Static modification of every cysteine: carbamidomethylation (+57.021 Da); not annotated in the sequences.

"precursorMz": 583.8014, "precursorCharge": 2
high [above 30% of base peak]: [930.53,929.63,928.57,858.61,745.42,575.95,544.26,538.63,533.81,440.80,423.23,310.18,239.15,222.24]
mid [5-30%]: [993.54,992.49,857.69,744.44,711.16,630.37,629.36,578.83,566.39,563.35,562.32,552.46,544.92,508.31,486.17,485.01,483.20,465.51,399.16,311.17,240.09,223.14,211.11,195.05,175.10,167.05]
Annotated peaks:
175.10  y1
629.36  y4
744.44  y5
928.57  y7
239.15  b2
310.18  b3
423.23  b4
992.49  b8
211.11  a2
Suggested sequence: THAIDYYKR
Est. probability: 99%
Formula: C53H79N15O15; Calculated mass: 1165.5880 Da; Explained intensity: 31%; Cleavages seen: 5 of 8; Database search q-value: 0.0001; Order taken from the database: T1-H2, Y6-K8

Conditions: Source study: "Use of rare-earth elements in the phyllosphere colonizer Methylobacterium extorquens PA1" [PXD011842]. Taxonomy: Methylorubrum extorquens PA1. Recorded for this sample: strain: PA1; material: bacterial cells. enzyme=trypsin. Recorded with HCD fragmentation (instrument: Orbitrap Fusion). Fragment tolerance: 0.5 m/z.